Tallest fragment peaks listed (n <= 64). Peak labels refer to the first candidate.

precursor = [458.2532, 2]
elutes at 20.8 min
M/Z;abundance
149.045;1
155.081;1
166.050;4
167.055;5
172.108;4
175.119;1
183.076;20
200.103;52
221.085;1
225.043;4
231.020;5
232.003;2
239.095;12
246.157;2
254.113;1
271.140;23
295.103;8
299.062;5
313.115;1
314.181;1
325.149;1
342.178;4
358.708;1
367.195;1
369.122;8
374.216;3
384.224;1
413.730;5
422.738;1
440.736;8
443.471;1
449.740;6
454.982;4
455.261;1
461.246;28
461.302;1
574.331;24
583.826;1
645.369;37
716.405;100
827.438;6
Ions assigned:
* 172.108 = a2
* 175.119 = y1
* 183.076 = b2-17
* 200.103 = b2
* 246.157 = y2
* 254.113 = b3-17
* 271.140 = b3
* 314.181 = y6-18^2
* 325.149 = b4-17
* 342.178 = b4
* 358.708 = y7^2
* 374.216 = y3
* 384.224 = QAAL internal
* 413.730 = y8-18^2
* 422.738 = y8^2
* 449.740 = prec-17^2
* 455.261 = b5
* 461.246 = y4
* 574.331 = y5
* 645.369 = y6
* 716.405 = y7
* 827.438 = y8-17
Proposed peptide: AQAALSQAR
Estimated confidence: 0.99
Mods: none
Calculated mass: 914.4934 Da
Mass error: -1.7 ppm
Explained intensity: 81%
Cleavages seen: 8 of 8
Protein match: Protein ZNRD2 (ZNRD2, O60232)
Protein positions: 89-97
Precursor neutral mass: 914.492 Da
Order taken from the database: none

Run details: The sample was obtained from Homo sapiens. The method of fragmentation was HCD.